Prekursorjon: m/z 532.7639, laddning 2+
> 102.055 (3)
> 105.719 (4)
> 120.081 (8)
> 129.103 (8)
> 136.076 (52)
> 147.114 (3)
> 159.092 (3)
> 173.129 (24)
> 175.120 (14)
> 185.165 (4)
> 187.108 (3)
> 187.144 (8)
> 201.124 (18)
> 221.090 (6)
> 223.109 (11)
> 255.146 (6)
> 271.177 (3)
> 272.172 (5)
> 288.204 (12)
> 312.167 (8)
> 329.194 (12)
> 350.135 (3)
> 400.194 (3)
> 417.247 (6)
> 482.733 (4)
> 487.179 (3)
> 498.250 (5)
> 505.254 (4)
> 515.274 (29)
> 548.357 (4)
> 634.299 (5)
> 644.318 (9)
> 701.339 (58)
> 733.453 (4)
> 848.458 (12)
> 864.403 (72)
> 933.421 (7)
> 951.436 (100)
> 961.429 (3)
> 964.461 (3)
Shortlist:
* ISYGEWGPR (0.99)
Modified residues: none
Molecular formula: C49H69N13O14
Error: +4.3 ppm
Matched intensity: 78%
Bond coverage: 8 of 8
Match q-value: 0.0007
Precursor neutral mass: 1063.513 Da
Specificity: one end was not made by the enzyme
Interpreted peaks:
> 102.055 (3) E immonium
> 105.719 (4) unassigned
> 120.081 (8) unassigned
> 129.103 (8) unassigned
> 136.076 (52) Y immonium
> 147.114 (3) unassigned
> 159.092 (3) W immonium
> 173.129 (24) a2
> 175.120 (14) y1
> 185.165 (4) unassigned
> 187.108 (3) unassigned
> 187.144 (8) unassigned
> 201.124 (18) b2
> 221.090 (6) unassigned
> 223.109 (11) unassigned
> 255.146 (6) y2-NH3
> 271.177 (3) unassigned
> 272.172 (5) y2
> 288.204 (12) unassigned
> 312.167 (8) y3-NH3
> 329.194 (12) y3
> 350.135 (3) int. YGE
> 400.194 (3) unassigned
> 417.247 (6) unassigned
> 482.733 (4) unassigned
> 487.179 (3) unassigned
> 498.250 (5) y4-NH3
> 505.254 (4) unassigned
> 515.274 (29) y4
> 548.357 (4) unassigned
> 634.299 (5) unassigned
> 644.318 (9) y5
> 701.339 (58) y6
> 733.453 (4) unassigned
> 848.458 (12) unassigned
> 864.403 (72) y7
> 933.421 (7) y8-H2O
> 951.436 (100) y8
> 961.429 (3) unassigned
> 964.461 (3) unassigned

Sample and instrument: Sample source (organism): Saccharomyces cerevisiae. Recorded for this sample: material: mitochondria; genotype: wild type; method: Orbitrap Exploris 480, DDA positive mode. The digesting enzyme was trypsin. Fragmented using HCD.